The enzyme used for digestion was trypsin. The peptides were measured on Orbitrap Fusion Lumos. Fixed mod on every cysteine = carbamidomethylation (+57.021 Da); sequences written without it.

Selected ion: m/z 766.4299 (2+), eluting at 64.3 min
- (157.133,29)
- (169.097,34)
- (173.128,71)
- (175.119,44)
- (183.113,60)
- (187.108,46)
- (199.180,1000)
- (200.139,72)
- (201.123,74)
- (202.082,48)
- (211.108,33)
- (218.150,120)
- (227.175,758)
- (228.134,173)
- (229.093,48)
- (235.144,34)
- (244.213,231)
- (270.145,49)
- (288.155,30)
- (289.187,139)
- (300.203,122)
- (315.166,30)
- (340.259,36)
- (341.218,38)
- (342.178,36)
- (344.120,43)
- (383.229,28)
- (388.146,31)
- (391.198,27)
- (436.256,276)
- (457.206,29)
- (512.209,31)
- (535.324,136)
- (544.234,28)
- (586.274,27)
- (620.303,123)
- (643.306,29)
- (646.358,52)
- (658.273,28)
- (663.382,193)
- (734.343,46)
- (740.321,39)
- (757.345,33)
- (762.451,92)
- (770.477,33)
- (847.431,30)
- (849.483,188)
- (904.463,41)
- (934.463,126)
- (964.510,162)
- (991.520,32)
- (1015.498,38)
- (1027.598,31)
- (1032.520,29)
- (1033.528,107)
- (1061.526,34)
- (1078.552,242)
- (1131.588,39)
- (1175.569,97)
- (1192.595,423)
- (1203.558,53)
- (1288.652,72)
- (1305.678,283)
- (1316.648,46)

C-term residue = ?
Lysine, symbol K.

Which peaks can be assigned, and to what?
- 169.097: internal SV-H2O
- 187.108: internal SV
- 199.180: a2+
- 200.139: y2-H2O+
- 201.123: y2-NH3+
- 218.150: y2+
- 227.175: b2+
- 228.134: internal IN
- 229.093: internal NN
- 289.187: y3+
- 315.166: internal SVQ
- 340.259: b3+
- 341.218: internal IIN
- 342.178: internal INN
- 344.120: internal NND
- 436.256: y4+
- 457.206: internal INND
- 535.324: y5+
- 646.358: y6-NH3+
- 663.382: y6+
- 762.451: y7+
- 849.483: y8+
- 964.510: y9+
- 1061.526: y10-NH3+
- 1078.552: y10+
- 1175.569: y11-NH3+
- 1192.595: y11+
- 1288.652: y12-NH3+
- 1305.678: y12+

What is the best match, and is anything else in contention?
  IIINNDSVQVFAAK | near certain